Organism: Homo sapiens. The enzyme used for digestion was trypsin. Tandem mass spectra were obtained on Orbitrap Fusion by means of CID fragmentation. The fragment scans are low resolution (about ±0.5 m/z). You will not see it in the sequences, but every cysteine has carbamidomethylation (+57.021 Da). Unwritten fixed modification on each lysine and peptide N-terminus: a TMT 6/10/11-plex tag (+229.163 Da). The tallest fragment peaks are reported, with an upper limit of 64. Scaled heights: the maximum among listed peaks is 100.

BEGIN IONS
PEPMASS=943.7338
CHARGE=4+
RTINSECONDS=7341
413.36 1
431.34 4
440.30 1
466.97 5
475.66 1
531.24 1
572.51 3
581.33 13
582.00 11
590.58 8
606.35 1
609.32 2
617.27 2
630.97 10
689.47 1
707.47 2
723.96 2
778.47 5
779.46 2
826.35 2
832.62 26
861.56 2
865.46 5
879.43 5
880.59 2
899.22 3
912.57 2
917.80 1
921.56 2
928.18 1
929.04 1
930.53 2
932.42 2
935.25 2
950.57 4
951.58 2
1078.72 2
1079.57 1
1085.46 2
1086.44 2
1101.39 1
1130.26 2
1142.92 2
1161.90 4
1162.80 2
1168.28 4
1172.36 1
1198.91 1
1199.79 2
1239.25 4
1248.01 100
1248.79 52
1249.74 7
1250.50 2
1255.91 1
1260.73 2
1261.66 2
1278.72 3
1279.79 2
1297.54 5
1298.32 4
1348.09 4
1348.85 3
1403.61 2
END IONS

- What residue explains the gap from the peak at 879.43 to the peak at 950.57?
  The gap is 71.14, which matches alanine (A), residue mass 71.04.

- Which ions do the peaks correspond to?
    1248.01 y21^2
  581.33 b10-18^2
  630.97 b11-18^2
  865.46 y7
  778.47 b6
  879.43 b7
  950.57 b8
  1278.72 b11
  880.59 b7 iso1
  951.58 b8 iso1
  1279.79 b11 iso1
  779.46 b6 iso1

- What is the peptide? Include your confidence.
  TTSSTATAQTVPIDSFHNLSFTEQIQQHSLPR
Conf.: almost certain

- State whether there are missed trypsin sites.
  No.